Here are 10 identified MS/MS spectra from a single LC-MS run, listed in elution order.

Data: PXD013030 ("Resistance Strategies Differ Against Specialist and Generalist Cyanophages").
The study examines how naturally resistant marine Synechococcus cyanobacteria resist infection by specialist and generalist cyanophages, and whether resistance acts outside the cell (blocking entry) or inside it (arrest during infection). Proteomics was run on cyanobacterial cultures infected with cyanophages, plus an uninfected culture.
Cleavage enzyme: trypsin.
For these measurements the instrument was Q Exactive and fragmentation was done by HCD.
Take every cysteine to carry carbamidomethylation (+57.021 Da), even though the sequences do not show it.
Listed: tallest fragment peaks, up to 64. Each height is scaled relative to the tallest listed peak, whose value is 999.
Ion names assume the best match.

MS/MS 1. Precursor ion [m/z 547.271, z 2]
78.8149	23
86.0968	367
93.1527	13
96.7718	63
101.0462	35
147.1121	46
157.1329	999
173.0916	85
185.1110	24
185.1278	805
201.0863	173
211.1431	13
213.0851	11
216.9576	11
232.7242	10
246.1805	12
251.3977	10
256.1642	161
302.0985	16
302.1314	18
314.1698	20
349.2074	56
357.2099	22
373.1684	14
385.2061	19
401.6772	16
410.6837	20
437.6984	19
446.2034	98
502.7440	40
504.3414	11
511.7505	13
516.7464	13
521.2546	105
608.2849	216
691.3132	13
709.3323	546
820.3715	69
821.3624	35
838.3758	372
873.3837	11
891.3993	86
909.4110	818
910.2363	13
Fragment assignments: {"y1 +K": 147.1121, "y3 +TT": 349.2074, "y5 +GD": 521.2546, "y6 +S": 608.2849, "y7 +T": 709.3323, "y8 +E": 838.3758, "y9 +A": 909.4110, "y10^2+ +L": 511.7505, "b2 +AL": 185.1278, "b3 +A": 256.1642, "b4 +E": 385.2061, "y8-H2O": 820.3715, "y8-H2O^2+": 410.6837, "y9-H2O": 891.3993, "y9-H2O^2+": 446.2034, "y10-H2O^2+": 502.7440, "a2": 157.1329, "a4": 357.2099, "internal AE-CO": 173.0916, "internal AE": 201.0863, "internal AET": 302.1314, "internal LAE": 314.1698, "imm. L/I": 86.0968}
Match: ALAETSGDTTK (99%)
Modifications: none | Residues the ladder does not order: G7-D8

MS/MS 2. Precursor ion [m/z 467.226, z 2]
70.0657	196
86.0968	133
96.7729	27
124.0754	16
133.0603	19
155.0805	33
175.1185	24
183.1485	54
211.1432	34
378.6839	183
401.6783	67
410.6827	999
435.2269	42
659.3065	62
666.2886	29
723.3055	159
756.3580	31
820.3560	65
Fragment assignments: {"y1 +R": 175.1185, "y5": 666.2886, "y6 +G": 723.3055, "y7 +P": 820.3560, "y7^2+": 410.6827, "b2 +LP": 211.1432, "y6-CH4SO": 659.3065, "y7-CH4SO": 756.3580, "y7-CH4SO^2+": 378.6839, "y7-H2O^2+": 401.6783, "a2": 183.1485, "parent-CH4SO^2+": 435.2269, "internal PG": 155.0805, "imm. P": 70.0657, "imm. L/I": 86.0968}
Match: LPGSQM[+15.9949]ER (99%)
Modifications: oxidation on M6 | Residues the ladder does not order: S4-E7

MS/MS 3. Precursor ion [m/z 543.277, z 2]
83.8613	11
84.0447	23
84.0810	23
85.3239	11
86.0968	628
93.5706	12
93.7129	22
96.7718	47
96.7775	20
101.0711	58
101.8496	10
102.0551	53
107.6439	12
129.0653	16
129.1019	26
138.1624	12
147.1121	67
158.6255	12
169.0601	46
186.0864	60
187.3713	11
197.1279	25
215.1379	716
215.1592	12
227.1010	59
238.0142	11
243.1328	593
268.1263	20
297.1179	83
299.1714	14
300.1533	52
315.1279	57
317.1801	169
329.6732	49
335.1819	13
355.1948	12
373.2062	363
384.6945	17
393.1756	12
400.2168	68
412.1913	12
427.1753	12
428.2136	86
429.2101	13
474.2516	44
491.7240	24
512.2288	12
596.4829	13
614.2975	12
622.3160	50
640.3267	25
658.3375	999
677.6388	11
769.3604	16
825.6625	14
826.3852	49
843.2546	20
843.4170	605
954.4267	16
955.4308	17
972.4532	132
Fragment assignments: {"y1 +K": 147.1121, "y3 +PE": 373.2062, "y4 +T": 474.2516, "y6 +PS": 658.3375, "y6^2+": 329.6732, "y8 +GQ": 843.4170, "y9 +E": 972.4532, "b2 +LE": 243.1328, "b3 +G": 300.1533, "b4 +Q": 428.2136, "y1-H2O": 129.1019, "y3-H2O": 355.1948, "y6-H2O": 640.3267, "y7-H2O^2+": 384.6945, "y8-NH3": 826.3852, "y9-NH3": 955.4308, "a2": 215.1379, "a4": 400.2168, "internal GQ": 186.0864, "internal PE": 227.1010, "internal EGQ-H2O": 297.1179, "internal EGQ": 315.1279, "internal PSTPE": 512.2288, "imm. E-H2O": 84.0447, "imm. K-NH3": 84.0810, "imm. L/I": 86.0968, "imm. Q": 101.0711, "imm. E": 102.0551}
Match: LEGQPSTPEK (99%)
Modifications: none | Residues the ladder does not order: P5-S6, P8-E9

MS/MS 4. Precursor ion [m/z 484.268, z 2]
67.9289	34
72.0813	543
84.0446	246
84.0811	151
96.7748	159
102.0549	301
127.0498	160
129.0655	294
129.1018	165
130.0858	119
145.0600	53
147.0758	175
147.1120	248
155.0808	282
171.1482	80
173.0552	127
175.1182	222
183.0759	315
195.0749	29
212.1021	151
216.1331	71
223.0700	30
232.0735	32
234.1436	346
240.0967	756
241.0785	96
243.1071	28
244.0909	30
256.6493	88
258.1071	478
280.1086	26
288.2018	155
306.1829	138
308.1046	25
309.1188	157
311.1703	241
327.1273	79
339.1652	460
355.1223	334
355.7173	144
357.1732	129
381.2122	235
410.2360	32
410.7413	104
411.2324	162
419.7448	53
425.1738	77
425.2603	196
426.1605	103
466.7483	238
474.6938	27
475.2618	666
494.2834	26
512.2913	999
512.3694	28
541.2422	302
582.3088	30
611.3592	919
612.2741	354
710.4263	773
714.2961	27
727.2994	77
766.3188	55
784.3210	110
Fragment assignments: {"y1 +R": 175.1182, "y2 +L": 288.2018, "y3 +H": 425.2603, "y4 +S": 512.2913, "y4^2+": 256.6493, "y5 +V": 611.3592, "y5^2+": 306.1829, "y6 +V": 710.4263, "y6^2+": 355.7173, "y7^2+ +Q": 419.7448, "b2 +EQ": 258.1071, "b3 +V": 357.1732, "y4-H2O": 494.2834, "y7-H2O^2+": 410.7413, "y7-NH3^2+": 411.2324, "b2-H2O": 240.0967, "b2-NH3": 241.0785, "b3-H2O": 339.1652, "a1": 102.0549, "parent-H2O^2+": 475.2618, "imm. V": 72.0813, "imm. E-H2O": 84.0446}
Match: EQVVSHLR (99%)
Modifications: none | Residues the ladder does not order: none

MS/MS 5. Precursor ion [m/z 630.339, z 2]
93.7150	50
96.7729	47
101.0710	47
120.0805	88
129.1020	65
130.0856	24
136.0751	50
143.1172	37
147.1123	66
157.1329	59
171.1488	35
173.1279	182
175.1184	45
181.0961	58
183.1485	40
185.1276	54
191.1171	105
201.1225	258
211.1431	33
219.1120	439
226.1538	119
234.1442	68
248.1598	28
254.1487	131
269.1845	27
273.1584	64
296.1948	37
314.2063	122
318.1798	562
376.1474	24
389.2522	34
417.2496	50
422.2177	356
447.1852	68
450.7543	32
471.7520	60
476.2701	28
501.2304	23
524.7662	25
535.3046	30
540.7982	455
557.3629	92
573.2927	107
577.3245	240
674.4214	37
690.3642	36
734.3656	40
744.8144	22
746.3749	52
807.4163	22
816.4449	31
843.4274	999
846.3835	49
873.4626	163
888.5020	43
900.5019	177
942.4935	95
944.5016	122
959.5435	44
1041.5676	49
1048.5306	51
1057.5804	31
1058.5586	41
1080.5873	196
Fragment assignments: {"y1 +R": 175.1184, "y7": 746.3749, "y8 +P": 843.4274, "y8^2+": 422.2177, "y9 +V": 942.4935, "y9^2+": 471.7520, "y10 +V": 1041.5676, "b2 +AF": 219.1120, "b3 +V": 318.1798, "b4 +V": 417.2496, "a2": 191.1171, "a4": 389.2522, "internal VPG": 254.1487, "internal VVP": 296.1948, "imm. Q": 101.0710, "imm. F": 120.0805}
Match: AFVVPGSEQVAR (90%)
Modifications: none | Residues the ladder does not order: A1-F2, G6-A11

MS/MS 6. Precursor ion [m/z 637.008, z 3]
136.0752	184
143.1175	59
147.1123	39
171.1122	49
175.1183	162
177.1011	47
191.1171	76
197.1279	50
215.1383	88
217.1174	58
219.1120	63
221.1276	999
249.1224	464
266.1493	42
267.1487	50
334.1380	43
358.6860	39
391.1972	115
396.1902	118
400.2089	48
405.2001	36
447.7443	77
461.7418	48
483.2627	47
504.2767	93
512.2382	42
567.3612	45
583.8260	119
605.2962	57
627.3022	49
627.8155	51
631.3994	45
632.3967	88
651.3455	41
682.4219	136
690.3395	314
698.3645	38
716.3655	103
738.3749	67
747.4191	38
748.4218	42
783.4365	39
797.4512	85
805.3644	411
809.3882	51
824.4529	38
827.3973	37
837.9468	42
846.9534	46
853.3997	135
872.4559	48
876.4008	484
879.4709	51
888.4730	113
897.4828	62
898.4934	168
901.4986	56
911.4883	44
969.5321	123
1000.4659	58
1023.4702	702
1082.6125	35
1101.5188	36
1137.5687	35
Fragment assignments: {"y2 +TP": 217.1174, "y6": 682.4219, "y7 +D": 797.4512, "y8 +T": 898.4934, "y9 +A": 969.5321, "y10 +L": 1082.6125, "b7": 827.3973, "b15^2+": 846.9534, "b16^2+ +T": 897.4828, "b5-H2O": 605.2962, "b7-H2O": 809.3882, "b7-H2O^2+": 405.2001, "b8-H2O^2+": 461.7418, "b15-H2O^2+": 837.9468, "b16-H2O^2+": 888.4730, "a2": 215.1383}
Match: ELKDHGFLATDVRPITP (90%)
Modifications: none | Residues the ladder does not order: E1-F7, V12-I15

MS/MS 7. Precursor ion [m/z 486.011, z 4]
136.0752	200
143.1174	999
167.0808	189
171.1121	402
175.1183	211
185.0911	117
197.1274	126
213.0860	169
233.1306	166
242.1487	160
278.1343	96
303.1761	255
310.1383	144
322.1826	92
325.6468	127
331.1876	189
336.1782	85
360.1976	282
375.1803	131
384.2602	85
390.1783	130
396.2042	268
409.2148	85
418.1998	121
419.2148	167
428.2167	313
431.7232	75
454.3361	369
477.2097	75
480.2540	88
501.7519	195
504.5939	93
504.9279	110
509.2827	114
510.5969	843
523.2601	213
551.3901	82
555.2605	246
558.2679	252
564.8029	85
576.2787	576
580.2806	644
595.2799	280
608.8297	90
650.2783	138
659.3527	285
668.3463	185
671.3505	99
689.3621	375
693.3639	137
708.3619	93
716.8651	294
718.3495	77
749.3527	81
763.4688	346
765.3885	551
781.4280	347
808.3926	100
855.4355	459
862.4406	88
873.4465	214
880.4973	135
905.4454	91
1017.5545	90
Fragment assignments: {"y1 +R": 175.1183, "y3 +GA": 303.1761, "y4 +D": 418.1998, "y5 +H": 555.2605, "y5^2+": 278.1343, "y6 +I": 668.3463, "y7 +L": 781.4280, "y8 +V": 880.4973, "y9 +H": 1017.5545, "y9^2+": 509.2827, "y11^2+ +AQ": 608.8297, "y12^2+ +T": 659.3527, "y13^2+ +D": 716.8651, "y14^2+ +P": 765.3885, "y14^3+": 510.5969, "b2 +GL": 171.1121, "b3 +A": 242.1487, "a2": 143.1174, "internal PD-CO": 185.0911, "internal PD": 213.0860}
Match: GLAGLPDTAQHVLIHDGAR (99%)
Modifications: none | Residues the ladder does not order: G1-L2, G4-L5, A9-Q10, G17-A18

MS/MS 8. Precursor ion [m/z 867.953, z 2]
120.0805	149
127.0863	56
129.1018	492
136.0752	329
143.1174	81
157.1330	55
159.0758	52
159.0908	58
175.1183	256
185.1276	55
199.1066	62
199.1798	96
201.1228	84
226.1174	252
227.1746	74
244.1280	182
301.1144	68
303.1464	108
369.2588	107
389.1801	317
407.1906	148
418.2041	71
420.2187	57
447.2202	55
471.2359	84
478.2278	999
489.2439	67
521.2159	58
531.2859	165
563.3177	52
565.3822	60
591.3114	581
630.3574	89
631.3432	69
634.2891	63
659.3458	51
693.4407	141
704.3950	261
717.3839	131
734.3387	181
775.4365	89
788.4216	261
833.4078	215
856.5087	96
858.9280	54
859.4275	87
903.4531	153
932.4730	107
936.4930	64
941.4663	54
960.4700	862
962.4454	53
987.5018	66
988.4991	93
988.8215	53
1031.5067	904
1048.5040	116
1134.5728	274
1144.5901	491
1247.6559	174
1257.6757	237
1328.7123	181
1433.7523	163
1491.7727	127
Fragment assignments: {"y1 +R": 175.1183, "y4 +SAS": 420.2187, "y8": 734.3387, "y9 +V": 833.4078, "y10 +V": 932.4730, "y12 +TT": 1134.5728, "y13 +I": 1247.6559, "y15 +SV": 1433.7523, "y15^2+": 717.3839, "b3 +[+42.0106]-MKS": 389.1801, "y14-H2O": 1328.7123}
Match: [+42.0106]-MKSVITTVVGAADSASR (90%); else MK[+42.0106]SVITTVVGAADSASR (5%)
These differ only in where the modification sits.
Modifications: acetylation on the N-terminus | Residues the ladder does not order: M1-K2, G10-D13, S14-S16

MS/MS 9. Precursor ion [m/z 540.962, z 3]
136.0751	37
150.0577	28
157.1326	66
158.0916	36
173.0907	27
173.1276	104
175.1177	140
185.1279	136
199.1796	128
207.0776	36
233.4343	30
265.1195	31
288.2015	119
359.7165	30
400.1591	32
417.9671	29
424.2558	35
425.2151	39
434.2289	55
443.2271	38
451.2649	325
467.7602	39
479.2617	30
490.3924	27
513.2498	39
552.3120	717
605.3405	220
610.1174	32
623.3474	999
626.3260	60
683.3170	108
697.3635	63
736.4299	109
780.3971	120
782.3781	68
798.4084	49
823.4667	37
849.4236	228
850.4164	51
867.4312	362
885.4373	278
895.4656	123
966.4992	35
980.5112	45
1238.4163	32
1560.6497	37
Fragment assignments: {"y1 +R": 175.1177, "y2 +L": 288.2015, "y3 +Y": 451.2649, "y4 +T": 552.3120, "y5 +A": 623.3474, "y6 +I": 736.4299, "y7 +S": 823.4667, "b4": 479.2617, "b5 +F": 626.3260, "b6 +A": 697.3635, "b7 +T": 798.4084, "b8 +S": 885.4373, "b8^2+": 443.2271, "y1-NH3": 158.0916, "y5-H2O": 605.3405, "y6-H2O^2+": 359.7165, "b7-H2O": 780.3971, "b8-H2O": 867.4312, "b9-H2O": 980.5112, "a2": 199.1796, "internal IA-CO": 157.1326, "internal AT": 173.0907, "internal IA": 185.1279, "internal DHF": 400.1591, "imm. Y": 136.0751}
Match: LLDHFATSIATYLR (99%)
Modifications: none | Residues the ladder does not order: L1-H4

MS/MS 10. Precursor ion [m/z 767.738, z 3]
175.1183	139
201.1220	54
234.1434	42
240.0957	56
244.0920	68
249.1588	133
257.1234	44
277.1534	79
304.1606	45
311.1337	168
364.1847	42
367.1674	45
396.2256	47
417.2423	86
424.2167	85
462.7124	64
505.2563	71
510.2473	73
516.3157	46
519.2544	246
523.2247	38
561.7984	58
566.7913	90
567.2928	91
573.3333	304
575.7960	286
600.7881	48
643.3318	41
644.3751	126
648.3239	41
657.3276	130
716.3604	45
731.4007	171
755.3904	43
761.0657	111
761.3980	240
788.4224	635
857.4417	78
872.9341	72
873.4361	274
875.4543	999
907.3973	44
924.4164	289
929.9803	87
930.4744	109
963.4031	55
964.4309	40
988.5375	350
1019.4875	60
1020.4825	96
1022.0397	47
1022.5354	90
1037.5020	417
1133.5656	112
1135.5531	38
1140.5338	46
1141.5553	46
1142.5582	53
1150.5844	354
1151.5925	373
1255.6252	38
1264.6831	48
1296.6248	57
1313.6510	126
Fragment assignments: {"y1 +R": 175.1183, "y2 +E": 304.1606, "y3 +L": 417.2423, "y4 +V": 516.3157, "y5 +G": 573.3333, "y6 +A": 644.3751, "y7 +S": 731.4007, "y8 +G": 788.4224, "y9 +S": 875.4543, "y10 +I": 988.5375, "y11 +Y": 1151.5925, "y12 +L": 1264.6831, "b3 +QTH": 367.1674, "b8": 924.4164, "b8^2+": 462.7124, "b9 +I": 1037.5020, "b9^2+": 519.2544, "b10 +L": 1150.5844, "b10^2+": 575.7960, "b11 +Y": 1313.6510, "b11^2+": 657.3276, "y9-H2O": 857.4417, "b8-NH3": 907.3973, "b9-H2O": 1019.4875, "b9-NH3": 1020.4825, "b9-H2O^2+": 510.2473, "b10-NH3": 1133.5656, "b10-H2O^2+": 566.7913, "b11-NH3": 1296.6248, "b11-H2O^2+": 648.3239, "internal IS": 201.1220, "internal LY-CO": 249.1588, "internal LY": 277.1534, "internal YIS": 364.1847, "b10-H2O^2+ iso1": 567.2928}
Match: QTHPDTPFILYISGSAGVLER (90%)
Modifications: none | Residues the ladder does not order: Q1-H3, P4-F8